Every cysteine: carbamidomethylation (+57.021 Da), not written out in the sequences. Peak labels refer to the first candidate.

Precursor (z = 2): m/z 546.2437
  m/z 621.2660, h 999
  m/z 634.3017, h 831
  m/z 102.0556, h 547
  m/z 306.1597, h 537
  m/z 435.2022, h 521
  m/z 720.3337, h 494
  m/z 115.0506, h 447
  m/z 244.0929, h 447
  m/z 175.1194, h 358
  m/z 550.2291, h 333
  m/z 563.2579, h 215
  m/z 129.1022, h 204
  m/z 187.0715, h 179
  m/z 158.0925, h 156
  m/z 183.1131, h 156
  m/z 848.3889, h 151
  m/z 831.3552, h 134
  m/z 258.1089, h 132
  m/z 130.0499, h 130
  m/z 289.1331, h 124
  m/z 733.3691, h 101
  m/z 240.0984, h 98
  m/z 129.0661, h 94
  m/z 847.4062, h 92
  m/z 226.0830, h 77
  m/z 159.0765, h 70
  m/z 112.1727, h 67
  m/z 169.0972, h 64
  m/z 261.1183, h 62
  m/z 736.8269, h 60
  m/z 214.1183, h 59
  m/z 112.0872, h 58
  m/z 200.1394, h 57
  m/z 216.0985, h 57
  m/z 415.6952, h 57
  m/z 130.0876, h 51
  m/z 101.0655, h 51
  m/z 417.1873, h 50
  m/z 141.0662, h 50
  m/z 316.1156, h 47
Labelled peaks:
621.2660,y(5)
102.0556,Imm-E
306.1597,y(2)
435.2022,y(3)
720.3337,y(6)
115.0506,b(2)
244.0929,b(3)
175.1194,y(1)
550.2291,y(4)
187.0715,int GE
158.0925,y(1)-NH3
848.3889,y(7)
258.1089,int EQ
289.1331,y(2)-NH3
240.0984,int EQ-H2O
226.0830,b(3)-H2O
159.0765,int GE-CO
112.0872,Imm-R-NH3
216.0985,a(3)
415.6952,y(7)-H2O²⁺
417.1873,y(3)-H2O
316.1156,int ADE
Candidates:
* GGEQVADEMR, very strong
Monoisotopic mass: 1090.4713 Da; Cleavages seen: 8 of 9; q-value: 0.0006; Observed mass: 1090.473 Da; Order taken from the database: none
Likely also present: GGENVAQEMR (2+), giving y(4) 563.2579, y(5) 634.3017, y(6) 733.3691, y(7) 847.4062

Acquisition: Conditions of this sample: organism: Treponema pedis; material: cell pellet. The peptides come from proteins digested with trypsin. Instrument used: Q Exactive.